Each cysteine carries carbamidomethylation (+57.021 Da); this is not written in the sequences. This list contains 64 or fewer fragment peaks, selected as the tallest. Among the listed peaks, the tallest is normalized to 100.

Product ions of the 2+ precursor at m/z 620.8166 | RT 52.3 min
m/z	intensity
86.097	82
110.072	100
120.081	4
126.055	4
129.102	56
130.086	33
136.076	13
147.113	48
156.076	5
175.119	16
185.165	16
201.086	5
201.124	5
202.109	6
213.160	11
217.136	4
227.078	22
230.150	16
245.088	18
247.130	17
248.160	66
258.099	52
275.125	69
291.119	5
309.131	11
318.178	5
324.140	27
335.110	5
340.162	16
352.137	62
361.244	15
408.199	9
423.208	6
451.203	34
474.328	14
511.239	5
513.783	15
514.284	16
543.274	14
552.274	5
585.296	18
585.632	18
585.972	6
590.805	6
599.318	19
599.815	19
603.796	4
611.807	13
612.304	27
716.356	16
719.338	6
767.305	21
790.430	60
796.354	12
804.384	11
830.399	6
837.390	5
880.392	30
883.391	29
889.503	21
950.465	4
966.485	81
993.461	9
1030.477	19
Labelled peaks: y1 (147.11), y2 (248.16), y3 (361.24), y4 (474.33), y8 (790.43), y9 (889.50), y10^2 (513.78), b3 (352.14), b4 (451.20), b8 (767.31), b9 (880.39), y1-H2O (129.10), y1-NH3 (130.09), y2-H2O (230.15), b3-NH3 (335.11), a3 (324.14), a4 (423.21), precursor-H2O^2 (611.81), precursor-NH3^2 (612.30), internal NHVG (408.20), immonium L/I (86.10), immonium H (110.07), y10^2 13C (514.28)
Top hit: [+43.0058]-GNHVGGSDIITK
Confidence in the match: 80%

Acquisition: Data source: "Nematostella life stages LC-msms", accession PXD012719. The biological material was derived from Nematostella vectensis. Digestion protease: trypsin. MS/MS on Q Exactive, fragmentation by HCD.